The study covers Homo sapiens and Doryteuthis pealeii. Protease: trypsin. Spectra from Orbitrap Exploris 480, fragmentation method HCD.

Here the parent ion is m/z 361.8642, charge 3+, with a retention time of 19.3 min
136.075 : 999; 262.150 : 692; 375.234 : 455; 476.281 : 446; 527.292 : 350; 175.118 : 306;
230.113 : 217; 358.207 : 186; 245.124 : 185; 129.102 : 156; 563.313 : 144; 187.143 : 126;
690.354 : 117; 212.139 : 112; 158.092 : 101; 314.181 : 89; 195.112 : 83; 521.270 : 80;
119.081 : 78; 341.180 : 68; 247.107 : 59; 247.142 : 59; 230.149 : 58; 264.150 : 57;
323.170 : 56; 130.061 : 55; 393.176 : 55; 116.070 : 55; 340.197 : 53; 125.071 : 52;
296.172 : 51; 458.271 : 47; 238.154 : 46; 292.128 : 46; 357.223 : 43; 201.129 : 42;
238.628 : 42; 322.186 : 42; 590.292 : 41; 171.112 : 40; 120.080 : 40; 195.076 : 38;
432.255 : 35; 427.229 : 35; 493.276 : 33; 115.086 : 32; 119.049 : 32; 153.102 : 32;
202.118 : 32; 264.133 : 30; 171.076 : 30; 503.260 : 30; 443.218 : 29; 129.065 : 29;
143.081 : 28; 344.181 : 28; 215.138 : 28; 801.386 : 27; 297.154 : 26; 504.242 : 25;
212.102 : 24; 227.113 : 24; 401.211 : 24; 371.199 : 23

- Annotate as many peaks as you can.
  * 175.118 = y1 +R
* 262.150 = y2 +S
* 375.234 = y3 +I
* 476.281 = y4 +T
* 563.313 = y5 +S
* 230.149 = b2 +KT
* 358.207 = b3 +Q
* 521.270 = b4 +Y
* 158.092 = y1-17
* 245.124 = y2-17
* 357.223 = y3-18
* 458.271 = y4-18
* 212.139 = b2-18
* 340.197 = b3-18
* 341.180 = b3-17
* 503.260 = b4-18
* 504.242 = b4-17
* 590.292 = b5-18
* 493.276 = a4
* 187.143 = internal-TI-28
* 202.118 = internal-TQ-28
* 212.102 = internal-TQ-18
* 215.138 = internal-TI
* 230.113 = internal-TQ
* 264.133 = internal-QY-28
* 292.128 = internal-QY
* 393.176 = internal-TQY
* 136.075 = imm. Y

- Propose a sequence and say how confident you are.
  KTQYSTISR, firm

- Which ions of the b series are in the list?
  b2, b3 and b4.

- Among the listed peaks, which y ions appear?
  y1, y2, y3, y4 and y5.